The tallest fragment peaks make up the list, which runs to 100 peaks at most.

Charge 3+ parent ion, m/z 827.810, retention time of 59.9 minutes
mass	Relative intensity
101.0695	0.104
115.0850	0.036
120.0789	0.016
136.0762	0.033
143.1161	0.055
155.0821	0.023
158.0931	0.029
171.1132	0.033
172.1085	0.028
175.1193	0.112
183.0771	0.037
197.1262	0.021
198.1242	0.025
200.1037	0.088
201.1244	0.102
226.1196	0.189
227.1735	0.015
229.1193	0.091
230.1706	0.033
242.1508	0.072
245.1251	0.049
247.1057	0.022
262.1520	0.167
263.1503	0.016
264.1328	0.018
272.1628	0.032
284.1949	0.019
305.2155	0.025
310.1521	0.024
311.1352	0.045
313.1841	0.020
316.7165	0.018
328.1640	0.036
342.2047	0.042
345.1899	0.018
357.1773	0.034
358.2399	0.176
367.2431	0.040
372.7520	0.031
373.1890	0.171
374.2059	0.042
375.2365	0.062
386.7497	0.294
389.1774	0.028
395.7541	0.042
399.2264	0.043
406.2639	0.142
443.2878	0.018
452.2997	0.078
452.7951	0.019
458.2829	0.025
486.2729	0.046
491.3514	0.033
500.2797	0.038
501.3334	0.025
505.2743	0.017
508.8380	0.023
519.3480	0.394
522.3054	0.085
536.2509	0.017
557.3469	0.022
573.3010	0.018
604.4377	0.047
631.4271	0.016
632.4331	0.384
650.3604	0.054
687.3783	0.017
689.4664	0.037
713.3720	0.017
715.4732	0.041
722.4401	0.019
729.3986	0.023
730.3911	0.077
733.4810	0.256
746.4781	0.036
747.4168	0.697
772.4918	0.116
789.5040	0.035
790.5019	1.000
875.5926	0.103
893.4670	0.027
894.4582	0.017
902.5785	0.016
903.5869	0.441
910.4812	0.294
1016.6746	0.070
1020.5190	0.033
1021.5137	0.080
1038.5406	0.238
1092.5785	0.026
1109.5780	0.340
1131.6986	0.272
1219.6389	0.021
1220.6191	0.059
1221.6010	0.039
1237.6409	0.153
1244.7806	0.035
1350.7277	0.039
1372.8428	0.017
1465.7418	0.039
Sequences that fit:
1. (tmtpro)-TLLTGLLDLQAQYPQFISR (confidence 99%)
PTMs: a TMTpro tag on the N-terminus; Formula: C108[13C]7H186N26[15N]2O32; Monoisotopic mass: 2480.3964 Da; Intensity explained: 80%; Backbone bonds with an ion: 18 of 18; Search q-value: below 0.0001; Protein: 4-aminobutyrate aminotransferase, mitochondrial (Abat, P61922); Location: 414-432; Organism: Mus musculus; Observed mass: 2480.408 Da
Ions assigned:
- immonium F, 120.08
- immonium Y, 136.08
- y1-NH3, 158.09
- GL internal, 171.11
- QA-CO internal, 172.11
- y1, 175.12
- PQ-CO internal, 198.12
- QA internal, 200.10
- IS internal, 201.12
- PQ internal, 226.12
- LD internal, 229.12
- LQ internal, 242.15
- y2-NH3, 245.13
- y2, 262.15
- LTG internal, 272.16
- whole tag, 305.22
- QAQ internal, 328.16
- LLD internal, 342.20
- DLQ internal, 357.18
- PQF internal, 373.19
- y3, 375.24
- GLLD internal, 399.23
- b1, 406.26
- PQFI internal, 486.27
- a2, 491.35
- b2-H2O, 501.33
- y4-NH3, 505.27
- b2, 519.35
- y4, 522.31
- YPQF internal, 536.25
- PQFIS internal, 573.30
- a3, 604.44
- b3, 632.43
- y5, 650.36
- b4-H2O, 715.47
- y6-NH3, 730.39
- b4, 733.48
- y6, 747.42
- b5-H2O, 772.49
- b5, 790.50
- a6, 875.59
- b6, 903.59
- y7, 910.48
- b7, 1016.67
- y8-NH3, 1021.51
- y8, 1038.54
- y9, 1109.58
- b8, 1131.70
- y10-NH3, 1220.62
- y10, 1237.64
- b9, 1244.78
- y11, 1350.73
- b10, 1372.84
- y12, 1465.74

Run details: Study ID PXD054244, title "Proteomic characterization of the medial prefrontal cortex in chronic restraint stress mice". The sample analysed here came from Mus musculus. Conditions of this sample: material: medial prefrontal cortex. Cleavage enzyme: trypsin. The instrument used was Orbitrap Fusion Lumos.